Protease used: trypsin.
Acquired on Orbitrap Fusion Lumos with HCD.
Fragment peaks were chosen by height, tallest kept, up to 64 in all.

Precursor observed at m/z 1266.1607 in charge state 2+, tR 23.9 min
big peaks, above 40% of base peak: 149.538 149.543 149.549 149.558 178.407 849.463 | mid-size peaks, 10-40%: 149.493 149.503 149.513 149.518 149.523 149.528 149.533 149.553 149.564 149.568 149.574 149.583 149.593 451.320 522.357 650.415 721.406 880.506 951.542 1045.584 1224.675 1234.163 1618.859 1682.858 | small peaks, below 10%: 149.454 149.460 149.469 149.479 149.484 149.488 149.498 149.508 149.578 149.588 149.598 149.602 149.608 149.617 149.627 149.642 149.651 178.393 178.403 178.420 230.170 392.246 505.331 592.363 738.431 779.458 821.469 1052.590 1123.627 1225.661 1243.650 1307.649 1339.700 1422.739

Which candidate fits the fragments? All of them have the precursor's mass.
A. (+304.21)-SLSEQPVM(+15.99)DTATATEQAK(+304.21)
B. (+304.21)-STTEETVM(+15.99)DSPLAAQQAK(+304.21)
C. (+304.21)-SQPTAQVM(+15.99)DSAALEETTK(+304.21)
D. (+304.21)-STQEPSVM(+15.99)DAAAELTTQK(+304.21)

(+304.21)-SLSEQPVM(+15.99)DTATATEQAK(+304.21), listed as A. Match counts for b and y ions: 18 for A, 4 for B, 2 for C and 2 for D.

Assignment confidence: 99%
Peaks accounted for:
ion	m/z
b5	849.463
p-CH4SO(2+)	1234.163
b4	721.406
y1	451.320
y13-CH4SO	1618.859
y3	650.415
y5	880.506
y9	1224.675
y2	522.357
y6	951.542
y13	1682.858
b7	1045.584
b3	592.363
b2	505.331
y8	1123.627
a5	821.469
b1	392.246
y7	1052.590
y11-CH4SO	1422.739
y4	779.458
b9-CH4SO	1243.650
y10	1339.700
b9	1307.649